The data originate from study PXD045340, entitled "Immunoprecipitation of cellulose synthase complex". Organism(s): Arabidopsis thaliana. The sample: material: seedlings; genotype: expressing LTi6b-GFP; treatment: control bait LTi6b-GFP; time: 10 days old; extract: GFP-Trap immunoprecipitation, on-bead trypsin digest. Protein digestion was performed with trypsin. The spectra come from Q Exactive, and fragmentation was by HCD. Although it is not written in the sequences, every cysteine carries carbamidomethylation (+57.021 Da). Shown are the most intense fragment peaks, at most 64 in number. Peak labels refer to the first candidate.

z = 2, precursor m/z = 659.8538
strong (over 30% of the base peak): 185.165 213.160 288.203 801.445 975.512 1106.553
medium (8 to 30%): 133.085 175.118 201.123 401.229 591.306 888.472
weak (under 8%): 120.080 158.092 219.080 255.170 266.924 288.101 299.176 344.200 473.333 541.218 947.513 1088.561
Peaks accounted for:
| m/z | ion |
|---|---|
| 175.12 | y1 +R |
| 288.20 | y2 +L |
| 591.31 | y5 +STD |
| 801.45 | y7 +PL |
| 401.23 | y7^2 |
| 888.47 | y8 +S |
| 975.51 | y9 +S |
| 1106.55 | y10 +M |
| 213.16 | b2 +VI |
| 344.20 | b3 +M |
| 158.09 | y1-NH3 |
| 185.17 | a2 |
| 201.12 | int(LS) |
| 219.08 | int(MS) |
Sequence: VIMSSPLSTDLR [almost certain]
Error: -2.4 ppm
Matched intensity: 89%
Bonds covered: 7 of 11
Protein's organism: Arabidopsis thaliana
Neutral mass: 1317.693 Da